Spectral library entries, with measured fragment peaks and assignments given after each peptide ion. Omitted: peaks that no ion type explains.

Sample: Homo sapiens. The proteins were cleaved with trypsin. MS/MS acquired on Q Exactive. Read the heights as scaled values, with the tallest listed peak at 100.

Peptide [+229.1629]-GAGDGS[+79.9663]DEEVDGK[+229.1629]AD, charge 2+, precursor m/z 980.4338
(230.170 100) (cleaved tag)
(619.360 43) (y4)
(530.277 27) (b4)
(734.388 20) (y5)
(287.191 10) (b1)
(358.228 10) (b2)
(330.234 9) (a2)
(562.336 9) (y3)
(1029.430 7) (b9-H3PO4)
(771.347 7) (b7-H3PO4)
(415.249 6) (b3)
(1244.522 6) (b11-H3PO4 iso1)
(486.322 6) (int GK[+229.1629]A)
(587.300 5) (b5)
(1243.524 5) (b11-H3PO4)
Match probability: 0.99

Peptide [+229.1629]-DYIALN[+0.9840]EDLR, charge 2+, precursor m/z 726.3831
(288.202 100) (y2)
(345.196 38) (b1)
(508.260 35) (b2)
(175.119 35) (y1)
(621.343 31) (b3)
(692.379 30) (b4)
(230.170 25) (cleaved tag)
(532.271 20) (y4)
(480.264 18) (a2)
(593.349 13) (a3)
(271.176 12) (y2-NH3)
(158.092 11) (y1-NH3)
(647.298 10) (y5)
(136.075 8) (imm Y)
(360.103 8) (int N[+0.9840]ED)
(920.492 8) (b6)
(201.123 6) (int LN[+0.9840]-CO)
(245.077 5) (int N[+0.9840]E)
(1107.562 5) (y9)
(805.464 5) (b5)
(403.229 4) (y3)
(630.271 4) (y5-NH3)
(1164.559 4) (b8)
(664.385 3) (a4)
(229.118 3) (int LN[+0.9840])
(386.202 3) (y3-NH3)
(112.087 3) (imm R-NH3)
(473.188 3) (int LN[+0.9840]ED)
Match probability: 0.95

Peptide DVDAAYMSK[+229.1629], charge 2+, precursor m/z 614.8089
(187.107 100) (a2)
(463.307 65) (y2)
(330.129 54) (b3)
(594.347 51) (y3)
(230.170 50) (cleaved tag)
(215.102 47) (b2)
(376.275 38) (y1)
(757.409 34) (y4)
(187.071 34) (int DA)
(136.075 27) (imm Y)
(258.108 19) (int DAA)
(159.076 18) (int DA-CO)
(401.166 14) (b4)
(828.447 13) (y5)
(207.113 5) (int AY-CO)
(899.483 4) (y6)
(312.118 4) (b3-H2O)
(235.107 4) (int AY)
(286.139 3) (int VDA)
(472.202 3) (b5)
(115.086 3) (int AA-CO)
(576.339 2) (y3-H2O)
(143.081 2) (int AA)
(373.172 2) (a4)
(197.092 2) (b2-H2O)
(1014.515 2) (y7)
Match probability: 0.99